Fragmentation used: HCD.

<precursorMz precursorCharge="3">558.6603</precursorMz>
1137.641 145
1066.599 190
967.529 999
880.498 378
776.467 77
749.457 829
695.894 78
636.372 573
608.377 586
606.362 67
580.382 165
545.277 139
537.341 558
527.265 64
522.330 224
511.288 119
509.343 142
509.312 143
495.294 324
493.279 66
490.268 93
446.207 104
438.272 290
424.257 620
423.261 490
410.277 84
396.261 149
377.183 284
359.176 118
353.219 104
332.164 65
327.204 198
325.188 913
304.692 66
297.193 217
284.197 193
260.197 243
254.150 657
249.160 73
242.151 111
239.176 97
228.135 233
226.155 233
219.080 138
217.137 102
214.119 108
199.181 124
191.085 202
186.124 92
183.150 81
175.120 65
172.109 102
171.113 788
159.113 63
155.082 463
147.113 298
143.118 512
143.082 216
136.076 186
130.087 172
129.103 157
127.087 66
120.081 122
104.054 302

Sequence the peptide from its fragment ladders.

From precursor m/z 558.6603 and charge 3+, the neutral mass comes to 1672.959 Da.

y ladder, read from the C-terminal end, beginning with water plus a proton (19.018):
y1 147.113: +128.095 = K
y2 260.197: +113.084 = L/I
y3 423.261: +163.064 = Y
y4 522.330: +99.069 = V
y5 636.372: +114.042 = N
y6 749.457: +113.085 = L/I
y7 880.498: +131.041 = M
y8 967.529: +87.031 = S
y9 1066.599: +99.070 = V
y10 1137.641: +71.042 = A
From the end of the y ladder to the whole peptide (MH+): 536.33 = a gap that this step does not resolve

Start at 1.007 (a proton) and follow the b series from the N-terminus:
b2 171.113: +170.106 = perhaps A + V, or G + L/I (order unknown)
b3 284.197: +113.084 = L/I
b5 438.272: +154.075 = perhaps G + P (order unknown)
b6 537.341: +99.069 = V
b7 608.377: +71.036 = A

So far the sequence reads [170.106]L[154.075]VAVSMLNVYLK, with masses in place of the unread parts. Mass does not tell L from I, so L stands for either.

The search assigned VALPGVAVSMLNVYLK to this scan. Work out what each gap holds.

Gap 170.106 -> VA (170.106)
Gap 154.075 -> PG (154.074)
Total: 1672.959 Da calculated, 1672.959 Da from the precursor.

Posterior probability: 0.99
Marked peaks: 147.113 -> y1 | 260.197 -> y2 | 423.261 -> y3 | 522.330 -> y4 | 636.372 -> y5 | 749.457 -> y6 | 880.498 -> y7 | 967.529 -> y8 | 1066.599 -> y9 | 1137.641 -> y10 | 695.894 -> y13(2+) | 171.113 -> b2 | 284.197 -> b3 | 438.272 -> b5 | 537.341 -> b6 | 608.377 -> b7 | 129.103 -> y1-18 | 130.087 -> y1-17 | 776.467 -> b9-18 | 143.118 -> a2 | 410.277 -> a5 | 509.343 -> a6 | 580.382 -> a7 | 127.087 -> int. PG-28 | 155.082 -> int. PG | 186.124 -> int. NV-28 | 191.085 -> int. SM-28 | 214.119 -> int. NV | 219.080 -> int. SM | 228.135 -> int. LN | 254.150 -> int. PGV | 325.188 -> int. PGVA | 327.204 -> int. LNV | 332.164 -> int. SML | 359.176 -> int. MLN | 377.183 -> int. NVY | 424.257 -> int. PGVAV | 446.207 -> int. SMLN | 490.268 -> int. LNVY | 511.288 -> int. PGVAVS | 104.054 -> M immonium | 136.076 -> Y immonium